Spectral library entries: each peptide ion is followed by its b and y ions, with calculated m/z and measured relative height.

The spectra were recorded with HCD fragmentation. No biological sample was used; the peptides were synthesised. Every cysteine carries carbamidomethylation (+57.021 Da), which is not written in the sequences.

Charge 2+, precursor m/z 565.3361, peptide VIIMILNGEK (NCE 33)
(147.113, 9) = y1+
(213.160, 68) = b2+
(326.244, 15) = b3+
(333.177, 14) = y3+
(447.220, 26) = y4+
(560.304, 43) = y5+
(673.388, 43) = y6+
(804.428, 77) = y7+
(917.512, 100) = y8+
(1030.597, 7) = y9+

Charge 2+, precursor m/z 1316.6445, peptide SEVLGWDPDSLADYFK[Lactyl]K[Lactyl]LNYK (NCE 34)
(217.082, 100) = b2+
(310.176, 15) = y2+
(316.150, 70) = b3+
(424.219, 30) = y3+
(429.234, 15) = b4+
(486.256, 13) = b5+
(537.303, 19) = y4+
(737.419, 28) = y5+

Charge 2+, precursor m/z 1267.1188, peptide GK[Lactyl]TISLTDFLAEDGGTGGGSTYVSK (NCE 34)
(147.113, 34) = y1+
(234.145, 63) = y2+
(258.145, 78) = b2+
(333.213, 35) = y3+
(359.193, 100) = b3+
(496.277, 46) = y4+
(559.309, 14) = b5+
(597.324, 26) = y5+
(684.356, 21) = y6+
(741.378, 14) = y7+
(798.399, 27) = y8+
(855.421, 45) = y9+
(956.468, 32) = y10+
(1013.490, 27) = y11+
(1070.511, 89) = y12+
(1185.538, 54) = y13+
(1314.581, 43) = y14+
(1385.618, 90) = y15+
(1498.702, 38) = y16+
(1645.770, 26) = y17+
(1760.797, 22) = y18+

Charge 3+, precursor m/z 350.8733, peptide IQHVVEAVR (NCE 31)
(173.116, 4) = y3++
(175.119, 38) = y1+
(190.108, 1) = b3++
(237.637, 2) = y4++
(239.642, 2) = b4++
(242.150, 9) = b2+
(274.187, 15) = y2+
(345.224, 53) = y3+
(353.698, 1) = b6++
(379.209, 41) = b3+
(405.235, 19) = y7++
(469.264, 5) = y8++
(474.267, 100) = y4+
(478.277, 22) = b4+
(573.336, 54) = y5+
(577.346, 2) = b5+
(672.404, 35) = y6+
(706.388, 1) = b6+
(777.425, 1) = b7+
(809.463, 1) = y7+

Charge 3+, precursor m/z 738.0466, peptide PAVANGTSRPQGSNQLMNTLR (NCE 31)
(169.097, 100) = b2+
(175.119, 16) = y1+
(268.166, 45) = b3+
(288.203, 2) = y2+
(317.671, 1) = y5++
(339.203, 18) = b4+
(374.213, 1) = y6++
(389.251, 1) = y3+
(427.728, 2) = b9++
(453.246, 3) = b5+
(503.294, 3) = y4+
(510.267, 1) = b6+
(540.283, 1) = b11++
(568.794, 1) = b12++
(612.310, 4) = b13++
(634.334, 9) = y5+
(669.331, 1) = b14++
(679.846, 5) = y12++
(698.347, 1) = b8+
(733.361, 5) = b15++
(747.418, 4) = y6+
(757.896, 2) = y13++
(789.903, 1) = b16++
(801.412, 10) = y14++
(851.936, 14) = y15++
(854.448, 1) = b9+
(875.477, 2) = y7+
(880.447, 29) = y16++
(937.469, 66) = y17++
(972.987, 88) = y18++
(989.520, 2) = y8+
(1019.510, 1) = b20++
(1022.521, 64) = y19++
(1058.040, 38) = y20++
(1076.552, 1) = y9+
(1133.573, 4) = y10+
(1261.632, 1) = y11+
(1337.656, 1) = b14+
(1358.685, 5) = y12+

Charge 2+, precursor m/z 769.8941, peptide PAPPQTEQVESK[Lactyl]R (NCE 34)
(169.097, 7) = b2+
(175.119, 5) = y1+
(266.150, 1) = b3+
(375.235, 1) = y2+
(462.267, 5) = y3+
(588.796, 1) = y9++
(591.310, 4) = y4+
(592.309, 1) = b6+
(637.323, 18) = y10++
(685.849, 100) = y11++
(690.378, 3) = y5+
(721.368, 1) = y12++
(818.437, 4) = y6+
(947.479, 5) = y7+
(948.479, 1) = b9+
(1048.527, 12) = y8+
(1176.585, 5) = y9+
(1273.638, 18) = y10+
(1370.691, 6) = y11+
(1441.728, 1) = y12+

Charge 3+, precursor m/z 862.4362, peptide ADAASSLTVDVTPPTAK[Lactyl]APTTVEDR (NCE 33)
(175.119, 26) = y1+
(187.071, 9) = b2+
(258.108, 23) = b3+
(290.146, 12) = y2+
(329.146, 9) = b4+
(409.206, 10) = y7++
(416.178, 4) = b5+
(419.188, 3) = y3+
(503.210, 2) = b6+
(518.257, 4) = y4+
(616.294, 4) = b7+
(619.305, 7) = y5+
(679.352, 9) = y12++
(717.341, 6) = b8+
(720.352, 7) = y6+
(727.878, 97) = y13++
(816.410, 2) = b9+
(817.405, 100) = y7+
(888.442, 53) = y8+
(931.437, 4) = b10+
(1088.558, 28) = y9+
(1131.553, 5) = b12+
(1159.595, 17) = y10+
(1228.606, 16) = b13+
(1260.643, 12) = y11+
(1357.696, 24) = y12+
(1454.749, 22) = y13+
(1497.743, 8) = b16+
(1555.796, 4) = y14+

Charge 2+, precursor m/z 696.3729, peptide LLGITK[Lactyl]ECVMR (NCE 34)
(175.119, 100) = y1+
(227.175, 64) = b2+
(284.197, 89) = b3+
(306.159, 13) = y2+
(347.654, 4) = y5++
(397.281, 3) = b4+
(405.228, 10) = y3+
(1165.570, 25) = y9+

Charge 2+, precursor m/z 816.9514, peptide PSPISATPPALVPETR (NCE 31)
(175.119, 21) = y1+
(185.092, 9) = b2+
(276.167, 9) = y2+
(282.145, 7) = b3+
(395.229, 16) = b4+
(441.756, 1) = y8++
(482.261, 3) = b5+
(490.282, 18) = y9++
(502.262, 14) = y4+
(553.298, 4) = b6+
(601.330, 7) = y5+
(654.346, 10) = b7+
(714.414, 4) = y6+
(724.909, 2) = y14++
(751.398, 2) = b8+
(768.425, 1) = y15++
(785.452, 2) = y7+
(882.504, 10) = y8+
(919.488, 2) = b10+
(979.557, 100) = y9+
(1032.572, 1) = b11+
(1080.605, 20) = y10+
(1131.641, 1) = b12+
(1151.642, 9) = y11+
(1238.674, 16) = y12+
(1351.758, 1) = y13+
(1448.811, 2) = y14+
(1535.843, 1) = y15+

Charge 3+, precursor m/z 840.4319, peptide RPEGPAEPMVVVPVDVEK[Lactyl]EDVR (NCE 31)
(175.119, 17) = y1+
(254.161, 4) = b2+
(274.187, 28) = y2+
(369.182, 6) = b7++
(389.214, 4) = y3+
(417.709, 33) = b8++
(440.225, 1) = b4+
(483.229, 23) = b9++
(518.257, 7) = y4+
(532.763, 38) = b10++
(582.298, 20) = b11++
(608.315, 3) = b6+
(629.320, 25) = y10++
(631.832, 3) = b12++
(678.854, 5) = y11++
(718.373, 7) = y5+
(728.388, 1) = y12++
(737.358, 20) = b7+
(834.410, 4) = b8+
(847.416, 11) = y6+
(901.461, 1) = b17++
(946.484, 13) = y7+
(965.451, 27) = b9+
(1061.511, 22) = y8+
(1064.519, 32) = b10+
(1123.554, 1) = b20++
(1160.579, 6) = y9+
(1163.588, 27) = b11+
(1257.632, 100) = y10+
(1262.656, 23) = b12+
(1356.701, 7) = y11+
(1359.709, 1) = b13+
(1455.769, 3) = y12+
(1554.837, 1) = y13+
(1801.915, 1) = b17+